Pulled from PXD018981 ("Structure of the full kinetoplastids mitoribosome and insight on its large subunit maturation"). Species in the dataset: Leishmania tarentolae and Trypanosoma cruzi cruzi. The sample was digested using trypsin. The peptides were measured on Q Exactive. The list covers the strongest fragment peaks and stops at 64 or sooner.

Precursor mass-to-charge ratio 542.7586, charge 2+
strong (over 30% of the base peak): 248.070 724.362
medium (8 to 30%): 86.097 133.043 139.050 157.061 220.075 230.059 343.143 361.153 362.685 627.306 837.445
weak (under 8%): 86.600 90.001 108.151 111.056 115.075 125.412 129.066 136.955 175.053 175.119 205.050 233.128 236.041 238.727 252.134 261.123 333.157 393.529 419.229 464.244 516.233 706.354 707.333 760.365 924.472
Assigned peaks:
86.097 → L/I immonium
133.043 → a1
175.119 → y1
220.075 → a2
230.059 → b2-H2O
233.128 → int(PY-CO)
248.070 → b2
261.123 → int(PY)
333.157 → a3
343.143 → b3-H2O
361.153 → b3
362.685 → y6++
419.229 → y7++
464.244 → y4
627.306 → y5
706.354 → y6-H2O
707.333 → y6-NH3
724.362 → y6
837.445 → y7
924.472 → y8
Rank 1: C[Carbamidomethyl]SLPYSTTR (confidence 99%)
Chemical formula: C45H73N13O16S; Monoisotopic mass: 1083.5019 Da; Mass error: +0.7 ppm; Share of listed intensity explained: 85%